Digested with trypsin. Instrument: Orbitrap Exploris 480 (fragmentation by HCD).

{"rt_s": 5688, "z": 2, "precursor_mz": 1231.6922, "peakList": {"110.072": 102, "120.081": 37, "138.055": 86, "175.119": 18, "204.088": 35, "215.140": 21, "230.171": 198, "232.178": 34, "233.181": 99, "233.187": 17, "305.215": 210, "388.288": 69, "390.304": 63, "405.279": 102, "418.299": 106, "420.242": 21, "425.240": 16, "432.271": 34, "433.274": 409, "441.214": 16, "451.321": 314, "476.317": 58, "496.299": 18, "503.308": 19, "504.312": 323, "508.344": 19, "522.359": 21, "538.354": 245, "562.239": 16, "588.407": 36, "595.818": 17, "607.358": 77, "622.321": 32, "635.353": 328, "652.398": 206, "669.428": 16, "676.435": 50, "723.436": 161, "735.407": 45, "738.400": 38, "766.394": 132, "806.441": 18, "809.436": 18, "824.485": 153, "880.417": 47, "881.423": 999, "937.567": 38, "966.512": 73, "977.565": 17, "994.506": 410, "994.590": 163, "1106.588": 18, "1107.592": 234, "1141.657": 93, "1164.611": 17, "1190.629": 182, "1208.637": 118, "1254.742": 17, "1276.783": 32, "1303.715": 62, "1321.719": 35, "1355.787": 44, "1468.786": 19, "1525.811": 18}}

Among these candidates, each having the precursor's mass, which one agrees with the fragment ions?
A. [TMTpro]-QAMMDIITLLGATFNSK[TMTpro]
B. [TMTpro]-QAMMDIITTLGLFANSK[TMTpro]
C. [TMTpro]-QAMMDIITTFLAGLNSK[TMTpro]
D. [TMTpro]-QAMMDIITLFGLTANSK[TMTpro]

D; [TMTpro]-QAMMDIITLFGLTANSK[TMTpro].

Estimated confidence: 99%
Assignments:
  120.081 F immonium
  215.140 internal IT
  305.215 whole tag
  405.279 a1
  433.274 b1
  451.321 y1
  476.317 a2
  504.312 b2
  538.354 y2
  607.358 a3
  635.353 b3
  652.398 y3
  723.436 y4
  738.400 a4
  766.394 b4
  824.485 y5
  881.423 b5
  937.567 y6
  966.512 a6
  977.565 y7-NH3
  994.506 b6
  994.590 y7
  1107.592 b7
  1141.657 y8
  1190.629 b8-H2O
  1208.637 b8
  1254.742 y9
  1303.715 b9-H2O
  1321.719 b9
  1355.787 y10
  1468.786 b10
  1525.811 b11